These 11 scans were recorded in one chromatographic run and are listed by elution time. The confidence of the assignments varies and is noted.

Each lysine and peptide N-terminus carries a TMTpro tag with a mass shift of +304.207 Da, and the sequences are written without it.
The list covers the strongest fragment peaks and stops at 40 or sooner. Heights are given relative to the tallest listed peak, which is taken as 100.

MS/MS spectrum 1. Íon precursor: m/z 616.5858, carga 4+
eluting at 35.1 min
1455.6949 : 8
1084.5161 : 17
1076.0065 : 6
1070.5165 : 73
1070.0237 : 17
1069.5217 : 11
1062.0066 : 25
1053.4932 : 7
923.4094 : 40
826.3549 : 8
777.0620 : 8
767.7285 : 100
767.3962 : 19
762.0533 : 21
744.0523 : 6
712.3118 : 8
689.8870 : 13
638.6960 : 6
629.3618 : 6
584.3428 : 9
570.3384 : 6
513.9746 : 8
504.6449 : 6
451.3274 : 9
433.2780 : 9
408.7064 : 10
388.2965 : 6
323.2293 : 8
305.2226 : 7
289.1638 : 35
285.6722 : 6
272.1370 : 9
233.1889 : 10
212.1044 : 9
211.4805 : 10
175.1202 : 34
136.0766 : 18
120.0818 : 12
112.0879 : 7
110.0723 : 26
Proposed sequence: RQQEGGFKPNYMENR as its M+1 isotope, 85%
Mods: only the fixed ones; Molecular formula: C94[13C]14H170N28[15N]4O31S; Backbone bonds with an ion: 6 of 14; Neutral mass: 2462.314 Da (M+1 peak)
Fragment ions:
* 175.1202 = y1+ +R
* 289.1638 = y2+ +N
* 712.3118 = y5+ +YME
* 826.3549 = y6+ +N
* 923.4094 = y7+ +P
* 513.9746 = b8+++
* 584.3428 = b10+++ +PN
* 638.6960 = b11+++ +Y
* 272.1370 = y2-NH3+
* 112.0879 = immonium R-NH3
* 120.0818 = immonium F
* 136.0766 = immonium Y

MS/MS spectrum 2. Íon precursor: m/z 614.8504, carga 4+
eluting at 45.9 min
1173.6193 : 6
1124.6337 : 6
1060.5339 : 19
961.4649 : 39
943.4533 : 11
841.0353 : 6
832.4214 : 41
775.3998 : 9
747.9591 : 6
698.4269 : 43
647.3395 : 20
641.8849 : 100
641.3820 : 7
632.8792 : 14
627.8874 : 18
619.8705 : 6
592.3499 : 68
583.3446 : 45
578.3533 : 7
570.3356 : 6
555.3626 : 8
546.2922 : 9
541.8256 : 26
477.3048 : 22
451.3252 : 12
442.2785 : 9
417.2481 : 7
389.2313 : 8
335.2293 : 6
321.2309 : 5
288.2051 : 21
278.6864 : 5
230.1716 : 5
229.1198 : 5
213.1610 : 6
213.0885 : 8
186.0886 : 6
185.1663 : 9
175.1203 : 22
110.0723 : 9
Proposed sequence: SEKETVIVEGQTEEIR as its M+1 isotope, 99%
Mods: only the fixed ones; Molecular formula: C93[13C]14H181N23[15N]4O37; Backbone bonds with an ion: 13 of 15; Neutral mass: 2455.372 Da (M+1 peak)
Fragment ions:
* 175.1203 = y1+ +R
* 288.2051 = y2+ +I
* 417.2481 = y3+ +E
* 546.2922 = y4+ +E
* 647.3395 = y5+ +T
* 775.3998 = y6+ +Q
* 832.4214 = y7+ +G
* 961.4649 = y8+ +E
* 1060.5339 = y9+ +V
* 1173.6193 = y10+ +I
* 477.3048 = b3++ +SEK
* 541.8256 = b4++ +E
* 592.3499 = b5++ +T
* 641.8849 = b6++ +V
* 698.4269 = b7++ +I
* 747.9591 = b8++ +V
* 943.4533 = y8-H2O+
* 583.3446 = b5-H2O++
* 632.8792 = b6-H2O++
* 185.1663 = int. VI-CO
* 186.0886 = int. GQ
* 213.1610 = int. VI
* 229.1198 = int. VE

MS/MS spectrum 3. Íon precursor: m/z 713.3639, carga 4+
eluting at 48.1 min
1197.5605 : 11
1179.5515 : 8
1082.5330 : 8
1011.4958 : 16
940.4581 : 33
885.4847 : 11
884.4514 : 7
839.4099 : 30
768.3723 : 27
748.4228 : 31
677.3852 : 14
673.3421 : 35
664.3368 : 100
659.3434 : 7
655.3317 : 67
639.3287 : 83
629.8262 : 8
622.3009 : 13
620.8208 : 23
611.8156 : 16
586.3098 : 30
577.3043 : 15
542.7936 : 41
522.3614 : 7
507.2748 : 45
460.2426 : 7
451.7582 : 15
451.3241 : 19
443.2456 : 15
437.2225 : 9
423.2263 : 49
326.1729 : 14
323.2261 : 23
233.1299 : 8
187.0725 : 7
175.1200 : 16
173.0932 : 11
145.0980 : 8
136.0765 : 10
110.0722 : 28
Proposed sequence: ETAAAHQASSSPPIDAATAEPYGFR as its M+1 isotope, 99%
Mods: only the fixed ones; Molecular formula: C118[13C]7H190N32[15N]2O42; Backbone bonds with an ion: 16 of 24; Neutral mass: 2849.426 Da (M+1 peak)
Fragment ions:
* 175.1200 = y1+ +R
* 639.3287 = y5+
* 768.3723 = y6+ +E
* 839.4099 = y7+ +A
* 940.4581 = y8+ +T
* 1011.4958 = y9+ +A
* 1082.5330 = y10+ +A
* 1197.5605 = y11+ +D
* 677.3852 = b4+
* 748.4228 = b5+ +A
* 885.4847 = b6+ +H
* 443.2456 = b6++
* 507.2748 = b7++ +Q
* 542.7936 = b8++ +A
* 586.3098 = b9++ +S
* 629.8262 = b10++ +S
* 673.3421 = b11++ +S
* 884.4514 = b15++
* 622.3009 = y5-NH3+
* 1179.5515 = y11-H2O+
* 577.3043 = b9-H2O++
* 620.8208 = b10-H2O++
* 664.3368 = b11-H2O++
* 145.0980 = int. TA-CO
* 173.0932 = int. TA
* 187.0725 = int. DA
* 326.1729 = int. PID
* 423.2263 = int. PPID
* 110.0722 = immonium H
* 136.0765 = immonium Y

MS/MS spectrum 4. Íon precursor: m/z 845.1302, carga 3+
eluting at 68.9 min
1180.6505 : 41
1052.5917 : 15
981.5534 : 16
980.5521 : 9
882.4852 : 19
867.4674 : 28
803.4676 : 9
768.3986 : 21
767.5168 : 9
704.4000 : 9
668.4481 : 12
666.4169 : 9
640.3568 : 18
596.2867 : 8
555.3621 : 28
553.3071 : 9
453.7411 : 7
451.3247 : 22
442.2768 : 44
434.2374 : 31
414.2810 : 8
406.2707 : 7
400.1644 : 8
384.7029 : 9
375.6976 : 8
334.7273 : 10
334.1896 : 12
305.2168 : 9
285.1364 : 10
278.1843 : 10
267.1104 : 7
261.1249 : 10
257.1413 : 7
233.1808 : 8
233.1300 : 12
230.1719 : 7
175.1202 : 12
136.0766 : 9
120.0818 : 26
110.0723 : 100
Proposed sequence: TM(ox)TNVLGDSIGAAVIEHLSQR as its M+1 isotope, 99%
Mods: oxidation on M2; Molecular formula: C101[13C]7H183N29[15N]2O36S; Backbone bonds with an ion: 10 of 20; Neutral mass: 2532.369 Da (M+1 peak)
Fragment ions:
* 175.1202 = y1+ +R
* 640.3568 = y5+
* 882.4852 = y7+ +IE
* 981.5534 = y8+ +V
* 1052.5917 = y9+ +A
* 1180.6505 = y11+ +GA
* 553.3071 = b2+ +TM(ox)
* 768.3986 = b4+ +TN
* 867.4674 = b5+ +V
* 980.5521 = b6+ +L
* 803.4676 = b5-CH4SO+
* 267.1104 = int. EH
* 110.0723 = immonium H
* 305.2168 = whole tag

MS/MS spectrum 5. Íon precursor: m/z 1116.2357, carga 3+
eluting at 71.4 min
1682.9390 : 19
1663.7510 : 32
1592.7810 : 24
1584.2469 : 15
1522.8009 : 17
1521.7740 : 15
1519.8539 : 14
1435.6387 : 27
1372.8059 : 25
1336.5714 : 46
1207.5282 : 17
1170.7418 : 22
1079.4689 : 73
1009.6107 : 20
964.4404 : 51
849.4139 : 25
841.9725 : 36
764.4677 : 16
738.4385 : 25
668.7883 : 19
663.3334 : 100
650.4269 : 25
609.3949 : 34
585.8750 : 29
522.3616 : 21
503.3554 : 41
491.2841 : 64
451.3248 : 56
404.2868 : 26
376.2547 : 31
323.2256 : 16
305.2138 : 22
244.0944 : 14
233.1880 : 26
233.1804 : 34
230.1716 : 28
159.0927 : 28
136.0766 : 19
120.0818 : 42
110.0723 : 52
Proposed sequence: ADGDWDDQEVLDYFSDKESAK as its M+1 isotope, 99%
Mods: only the fixed ones; Molecular formula: C129[13C]21H224N28[15N]6O51; Backbone bonds with an ion: 16 of 20; Neutral mass: 3345.685 Da (M+1 peak)
Fragment ions:
* 451.3248 = y1+ +K
* 522.3616 = y2+ +A
* 609.3949 = y3+ +S
* 738.4385 = y4+ +E
* 1170.7418 = y5+ +K
* 585.8750 = y5++
* 1372.8059 = y7+ +SD
* 1682.9390 = y9+ +YF
* 841.9725 = y9++
* 376.2547 = b1+ +A
* 491.2841 = b2+ +D
* 663.3334 = b4+ +GD
* 849.4139 = b5+ +W
* 964.4404 = b6+ +D
* 1079.4689 = b7+ +D
* 1207.5282 = b8+ +Q
* 1336.5714 = b9+ +E
* 1435.6387 = b10+ +V
* 1663.7510 = b12+ +LD
* 244.0944 = int. DQ
* 120.0818 = immonium F
* 136.0766 = immonium Y
* 159.0927 = immonium W

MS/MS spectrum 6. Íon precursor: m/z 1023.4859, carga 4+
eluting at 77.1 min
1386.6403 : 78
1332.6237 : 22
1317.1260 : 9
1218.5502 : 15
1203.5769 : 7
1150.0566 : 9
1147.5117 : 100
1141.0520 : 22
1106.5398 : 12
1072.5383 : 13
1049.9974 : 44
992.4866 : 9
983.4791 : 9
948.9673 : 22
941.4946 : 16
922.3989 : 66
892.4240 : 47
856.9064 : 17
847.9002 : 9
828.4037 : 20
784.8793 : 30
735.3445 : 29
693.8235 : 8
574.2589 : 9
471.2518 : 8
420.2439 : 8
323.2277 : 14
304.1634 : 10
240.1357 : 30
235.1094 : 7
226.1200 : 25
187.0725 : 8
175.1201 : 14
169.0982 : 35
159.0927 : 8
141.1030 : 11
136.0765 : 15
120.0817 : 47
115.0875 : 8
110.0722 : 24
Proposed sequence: DASSYLMMEHVSGALSDLSFGEAPAAPQPSMSSEER as its M+2 isotope, 99%
Mods: only the fixed ones; Molecular formula: C167[13C]7H271N43[15N]2O62S3; Backbone bonds with an ion: 21 of 35; Neutral mass: 4089.914 Da (M+2 peak)
Fragment ions:
* 175.1201 = y1+ +R
* 304.1634 = y2+ +E
* 922.3989 = y8+
* 1147.5117 = y10+ +PQ
* 574.2589 = y10++
* 1218.5502 = y11+ +A
* 1386.6403 = y13+ +PA
* 693.8235 = y13++
* 420.2439 = b1+ +D
* 828.4037 = b5+
* 941.4946 = b6+ +L
* 1072.5383 = b7+ +M
* 1203.5769 = b8+ +M
* 1332.6237 = b9+ +E
* 735.3445 = b10++ +H
* 784.8793 = b11++ +V
* 856.9064 = b13++ +SG
* 892.4240 = b14++ +A
* 948.9673 = b15++ +L
* 992.4866 = b16++ +S
* 1049.9974 = b17++ +D
* 1106.5398 = b18++ +L
* 1150.0566 = b19++ +S
* 847.9002 = b13-H2O++
* 983.4791 = b16-H2O++
* 1141.0520 = b19-H2O++
* 141.1030 = int. AP-CO
* 169.0982 = int. AP
* 187.0725 = int. GE
* 226.1200 = int. PQ
* 235.1094 = int. SF
* 240.1357 = int. APA
* 110.0722 = immonium H
* 120.0817 = immonium F
* 136.0765 = immonium Y

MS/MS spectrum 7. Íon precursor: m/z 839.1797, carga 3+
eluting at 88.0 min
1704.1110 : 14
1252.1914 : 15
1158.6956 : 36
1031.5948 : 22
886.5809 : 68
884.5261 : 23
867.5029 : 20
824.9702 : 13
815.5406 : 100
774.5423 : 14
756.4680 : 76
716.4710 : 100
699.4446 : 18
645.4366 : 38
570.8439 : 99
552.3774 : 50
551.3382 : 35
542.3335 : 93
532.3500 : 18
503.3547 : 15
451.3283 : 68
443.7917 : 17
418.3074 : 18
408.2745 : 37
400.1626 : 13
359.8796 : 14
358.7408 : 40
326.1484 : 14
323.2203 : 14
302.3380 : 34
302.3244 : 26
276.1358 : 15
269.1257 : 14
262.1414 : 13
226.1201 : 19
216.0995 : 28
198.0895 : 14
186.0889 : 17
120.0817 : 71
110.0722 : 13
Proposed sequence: INLAVANTGILVFQGFTK as its M+1 isotope, 99%
Mods: only the fixed ones; Molecular formula: C105[13C]14H194N24[15N]4O30; Backbone bonds with an ion: 13 of 17; Neutral mass: 2514.517 Da (M+1 peak)
Fragment ions:
* 451.3283 = y1+ +K
* 552.3774 = y2+ +T
* 699.4446 = y3+ +F
* 756.4680 = y4+ +G
* 884.5261 = y5+ +Q
* 1031.5948 = y6+ +F
* 418.3074 = b1+ +I
* 532.3500 = b2+ +N
* 645.4366 = b3+ +L
* 716.4710 = b4+ +A
* 815.5406 = b5+ +V
* 886.5809 = b6+ +A
* 1158.6956 = b9+ +NTG
* 867.5029 = y5-NH3+
* 186.0889 = int. AN
* 198.0895 = int. NT-H2O
* 216.0995 = int. NT
* 276.1358 = int. FQ
* 120.0817 = immonium F

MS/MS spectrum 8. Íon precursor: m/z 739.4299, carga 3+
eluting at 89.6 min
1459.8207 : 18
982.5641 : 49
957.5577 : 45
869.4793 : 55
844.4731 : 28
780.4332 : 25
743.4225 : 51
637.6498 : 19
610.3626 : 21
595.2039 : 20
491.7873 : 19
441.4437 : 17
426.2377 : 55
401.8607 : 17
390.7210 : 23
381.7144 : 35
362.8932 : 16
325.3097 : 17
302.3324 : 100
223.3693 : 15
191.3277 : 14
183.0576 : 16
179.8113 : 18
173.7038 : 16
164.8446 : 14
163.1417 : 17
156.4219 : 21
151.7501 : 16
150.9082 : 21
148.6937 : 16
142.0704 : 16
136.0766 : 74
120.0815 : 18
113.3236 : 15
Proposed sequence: FSATSALYILTPFNPLR as its M+1 isotope, 45%; FSATSALYILTPFNPIR as its M+1 isotope, 45%
The I/L forms fit the peaks equally well.
Neutral mass: 2215.268 Da (M+1 peak)
Fragment ions, assuming the first:
* 743.4225 = y6+
* 844.4731 = y7+ +T
* 957.5577 = y8+ +L
* 610.3626 = b3+ +FSA
* 869.4793 = b6+ +TSA
* 982.5641 = b7+ +L
* 780.4332 = b5-H2O+
* 120.0815 = immonium F
* 136.0766 = immonium Y

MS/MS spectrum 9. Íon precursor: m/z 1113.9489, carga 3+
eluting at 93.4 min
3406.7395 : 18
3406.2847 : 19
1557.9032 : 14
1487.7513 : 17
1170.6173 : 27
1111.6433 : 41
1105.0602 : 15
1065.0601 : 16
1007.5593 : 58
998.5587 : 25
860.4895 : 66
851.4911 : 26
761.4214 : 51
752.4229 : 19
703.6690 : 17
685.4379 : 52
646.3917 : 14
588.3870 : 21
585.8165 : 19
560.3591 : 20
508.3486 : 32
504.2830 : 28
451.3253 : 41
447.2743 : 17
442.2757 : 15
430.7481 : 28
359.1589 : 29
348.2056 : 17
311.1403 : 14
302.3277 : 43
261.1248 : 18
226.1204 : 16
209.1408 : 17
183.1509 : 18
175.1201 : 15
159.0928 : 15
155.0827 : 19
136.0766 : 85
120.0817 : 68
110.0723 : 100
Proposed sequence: NNIDVFYFSTLYPLHVLFVEDGK as its M+1 isotope, 99%
Mods: only the fixed ones; Molecular formula: C147[13C]14H238N30[15N]4O42; Backbone bonds with an ion: 13 of 22; Neutral mass: 3338.825 Da (M+1 peak)
Fragment ions:
* 451.3253 = y1+ +K
* 508.3486 = y2+ +G
* 752.4229 = y4+ +ED
* 851.4911 = y5+ +V
* 998.5587 = y6+ +F
* 1111.6433 = y7+ +L
* 1557.9032 = y11+
* 646.3917 = b3+ +NNI
* 761.4214 = b4+ +D
* 860.4895 = b5+ +V
* 1007.5593 = b6+ +F
* 1170.6173 = b7+ +Y
* 1065.0601 = b15++
* 1487.7513 = b10-H2O+
* 261.1248 = int. YP
* 311.1403 = int. FY
* 348.2056 = int. PLH
* 447.2743 = int. PLHV
* 560.3591 = int. PLHVL
* 110.0723 = immonium H
* 120.0817 = immonium F
* 136.0766 = immonium Y

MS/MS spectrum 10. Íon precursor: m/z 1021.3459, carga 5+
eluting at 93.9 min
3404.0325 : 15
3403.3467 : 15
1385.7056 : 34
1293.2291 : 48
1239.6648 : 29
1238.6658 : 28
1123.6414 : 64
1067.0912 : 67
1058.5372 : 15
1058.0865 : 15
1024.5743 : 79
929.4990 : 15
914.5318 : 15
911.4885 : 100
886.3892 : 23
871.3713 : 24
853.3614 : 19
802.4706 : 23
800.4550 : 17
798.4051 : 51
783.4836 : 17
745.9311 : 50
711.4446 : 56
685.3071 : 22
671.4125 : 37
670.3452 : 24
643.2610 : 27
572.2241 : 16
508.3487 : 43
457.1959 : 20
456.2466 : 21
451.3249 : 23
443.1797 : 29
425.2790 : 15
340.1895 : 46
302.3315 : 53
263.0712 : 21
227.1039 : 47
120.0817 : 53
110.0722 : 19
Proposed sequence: YSDQLIVDM(ox)PTEDAELDLFPELIGTEEIIKEEEYGK as its M+2 isotope, 90%
Mods: oxidation on M9; Molecular formula: C210[13C]21H362N42[15N]6O77S; Backbone bonds with an ion: 17 of 35; Neutral mass: 5101.693 Da (M+2 peak)
Fragment ions:
* 451.3249 = y1+ +K
* 508.3487 = y2+ +G
* 671.4125 = y3+ +Y
* 800.4550 = y4+ +E
* 929.4990 = y5+ +E
* 1058.5372 = y6+ +E
* 745.9311 = y7++ +K
* 802.4706 = y8++ +I
* 1067.0912 = y13++
* 1293.2291 = y17++
* 670.3452 = b3+ +YSD
* 798.4051 = b4+ +Q
* 911.4885 = b5+ +L
* 1024.5743 = b6+ +I
* 1123.6414 = b7+ +V
* 1238.6658 = b8+ +D
* 1385.7056 = b9+ +M(ox)
* 456.2466 = y5-H2O++
* 914.5318 = y10-H2O++
* 1058.0865 = y13-H2O++
* 227.1039 = int. PE
* 263.0712 = int. DM(ox)
* 340.1895 = int. PEL
* 443.1797 = int. PTED
* 643.2610 = int. PTEDAE
* 120.0817 = immonium F
* 1239.6648 = b8+ isotope

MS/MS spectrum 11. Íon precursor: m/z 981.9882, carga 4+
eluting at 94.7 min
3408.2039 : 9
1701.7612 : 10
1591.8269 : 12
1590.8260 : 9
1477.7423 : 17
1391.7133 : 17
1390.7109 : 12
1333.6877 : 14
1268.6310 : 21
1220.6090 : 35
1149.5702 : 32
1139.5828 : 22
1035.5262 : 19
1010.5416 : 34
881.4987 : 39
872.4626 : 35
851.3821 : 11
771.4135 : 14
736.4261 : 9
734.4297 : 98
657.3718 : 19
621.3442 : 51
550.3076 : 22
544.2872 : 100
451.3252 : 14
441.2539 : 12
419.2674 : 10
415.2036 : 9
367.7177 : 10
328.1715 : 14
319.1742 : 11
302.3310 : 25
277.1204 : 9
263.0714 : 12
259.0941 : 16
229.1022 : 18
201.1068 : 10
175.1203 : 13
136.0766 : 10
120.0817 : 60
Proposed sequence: NMALFEEEM(ox)DTSPMVSSLLSGLANYTNLPQGSR as its M+2 isotope, 55%; NMALFEEEMDTSPM(ox)VSSLLSGLANYTNLPQGSR as its M+2 isotope, 40%
The fragments leave the site open.
Neutral mass: 3923.924 Da (M+2 peak)
Fragment ions, assuming the first:
* 175.1203 = y1+ +R
* 319.1742 = y3+ +GS
* 544.2872 = y5+ +PQ
* 657.3718 = y6+ +L
* 771.4135 = y7+ +N
* 872.4626 = y8+ +T
* 1035.5262 = y9+ +Y
* 1149.5702 = y10+ +N
* 1220.6090 = y11+ +A
* 1333.6877 = y12+ +L
* 1390.7109 = y13+ +G
* 1477.7423 = y14+ +S
* 1590.8260 = y15+ +L
* 419.2674 = b1+ +N
* 550.3076 = b2+ +M
* 621.3442 = b3+ +A
* 734.4297 = b4+ +L
* 881.4987 = b5+ +F
* 1010.5416 = b6+ +E
* 1139.5828 = b7+ +E
* 1268.6310 = b8+ +E
* 1701.7612 = b12-NH3+
* 201.1068 = int. PM-CO
* 229.1022 = int. PM
* 259.0941 = int. EE
* 263.0714 = int. M(ox)D
* 277.1204 = int. FE
* 328.1715 = int. PMV
* 415.2036 = int. SPMV
* 120.0817 = immonium F
* 136.0766 = immonium Y
* 1391.7133 = y13+ isotope
* 1591.8269 = y15+ isotope

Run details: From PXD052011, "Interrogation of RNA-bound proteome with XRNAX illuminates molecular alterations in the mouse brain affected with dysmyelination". The origin of the sample is Mus musculus. Sample details: material: whole brain. The protease used was trypsin. Acquired on Q Exactive HF-X with HCD.